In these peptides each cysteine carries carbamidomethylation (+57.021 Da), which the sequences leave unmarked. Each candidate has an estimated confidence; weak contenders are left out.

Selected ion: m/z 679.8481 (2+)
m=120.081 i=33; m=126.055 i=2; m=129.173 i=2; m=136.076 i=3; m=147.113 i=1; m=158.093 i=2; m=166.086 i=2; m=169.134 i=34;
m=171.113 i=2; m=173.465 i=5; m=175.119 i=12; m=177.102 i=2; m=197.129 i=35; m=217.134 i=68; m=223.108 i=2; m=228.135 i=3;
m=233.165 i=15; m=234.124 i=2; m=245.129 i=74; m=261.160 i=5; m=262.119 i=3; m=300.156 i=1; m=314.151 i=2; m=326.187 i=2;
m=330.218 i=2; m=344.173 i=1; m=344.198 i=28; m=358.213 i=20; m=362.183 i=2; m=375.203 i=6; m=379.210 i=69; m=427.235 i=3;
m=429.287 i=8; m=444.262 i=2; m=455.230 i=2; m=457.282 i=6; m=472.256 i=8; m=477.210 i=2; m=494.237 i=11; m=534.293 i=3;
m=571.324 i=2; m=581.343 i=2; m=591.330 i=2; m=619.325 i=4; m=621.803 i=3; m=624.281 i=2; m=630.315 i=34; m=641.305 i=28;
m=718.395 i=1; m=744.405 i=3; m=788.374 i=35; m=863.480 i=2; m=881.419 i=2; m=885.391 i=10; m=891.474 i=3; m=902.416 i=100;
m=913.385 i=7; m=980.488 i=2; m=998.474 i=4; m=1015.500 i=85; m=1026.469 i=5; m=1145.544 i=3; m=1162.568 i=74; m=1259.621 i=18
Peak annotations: y1 at 175.119, y3 at 379.210, y4 at 494.237, y5 at 641.305, y6 at 788.374, y7 at 902.416, y8 at 1015.500, y9 at 1162.568, y10 at 1259.621, y10++ at 630.315, b2 at 197.129, b3 at 344.198, b4 at 457.282, b5 at 571.324, b6 at 718.395, b8 at 980.488, y1-NH3 at 158.093, y3-NH3 at 362.183, y4-NH3 at 477.210, y5-NH3 at 624.281, y7-NH3 at 885.391, y8-NH3 at 998.474, y9-NH3 at 1145.544, y10-NH3++ at 621.803, b3-H2O at 326.187, a2 at 169.134, a4 at 429.287, PF-CO internal at 217.134, IN internal at 228.135, FI-CO internal at 233.165, NF-CO internal at 234.124, PF internal at 245.129, FI internal at 261.160, NF internal at 262.119, PFI internal at 358.213, FIN internal at 375.203, PFIN internal at 472.256, PFINF internal at 619.325, imm F at 120.081
First choice: VPFINFFDGFR (0.99)
Modified residues: none | Calculated monoisotopic mass: 1357.6819 Da | Mass error: -0.2 ppm | Share of listed intensity explained: 93% | Neutral mass: 1357.682 Da | Order not shown by the fragments: G9-F10

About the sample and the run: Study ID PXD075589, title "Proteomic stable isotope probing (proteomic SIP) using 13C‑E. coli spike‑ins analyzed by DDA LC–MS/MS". Recorded for this sample: organism: mouse gut microbiome with Escherichia coli spike-in; material: feces peptides spiked with E. coli peptides; treatment: 13C-labeled E. coli peptide spike-in; dose: 2 atom% 13C. Proteolysis: trypsin. The measurements used Orbitrap Fusion as the mass spectrometer and HCD for fragmentation.